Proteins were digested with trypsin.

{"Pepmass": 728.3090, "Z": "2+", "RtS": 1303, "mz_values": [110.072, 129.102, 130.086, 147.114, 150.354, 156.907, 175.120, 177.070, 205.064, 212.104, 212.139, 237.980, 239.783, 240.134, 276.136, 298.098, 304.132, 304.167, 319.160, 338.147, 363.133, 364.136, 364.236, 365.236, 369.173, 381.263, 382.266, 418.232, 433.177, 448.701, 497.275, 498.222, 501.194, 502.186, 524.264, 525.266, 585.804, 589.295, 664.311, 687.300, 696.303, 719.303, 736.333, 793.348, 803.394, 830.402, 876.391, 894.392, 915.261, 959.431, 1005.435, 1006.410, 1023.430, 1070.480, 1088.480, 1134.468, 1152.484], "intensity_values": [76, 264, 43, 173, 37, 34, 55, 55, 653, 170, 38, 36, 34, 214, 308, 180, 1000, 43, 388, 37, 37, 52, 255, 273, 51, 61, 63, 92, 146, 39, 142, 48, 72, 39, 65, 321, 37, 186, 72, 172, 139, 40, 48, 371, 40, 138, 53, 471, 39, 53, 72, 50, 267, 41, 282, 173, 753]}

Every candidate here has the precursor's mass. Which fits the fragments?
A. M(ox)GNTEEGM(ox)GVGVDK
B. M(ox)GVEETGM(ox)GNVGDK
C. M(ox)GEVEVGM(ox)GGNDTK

Best fit: B
Looking at matched b and y ions, we get 3 for A, 12 for B and 5 for C.

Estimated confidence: secure
What each peak is:
m/z 129.102: y1-H2O
m/z 130.086: y1-NH3
m/z 147.114: y1
m/z 177.070: a2
m/z 205.064: b2
m/z 240.134: b3-CH4SO
m/z 276.136: a3
m/z 304.132: b3
m/z 319.160: y3
m/z 363.133: int TGM(ox)G
m/z 418.232: y4
m/z 433.177: b4
m/z 498.222: b5-CH4SO
m/z 589.295: y6
m/z 719.303: precursor-H2O²⁺
m/z 736.333: y7
m/z 793.348: y8
m/z 830.402: y9-CH4SO
m/z 876.391: y9-H2O
m/z 894.392: y9
m/z 1005.435: y10-H2O
m/z 1006.410: y10-NH3
m/z 1023.430: y10
m/z 1088.480: y11-CH4SO
m/z 1134.468: y11-H2O
m/z 1152.484: y11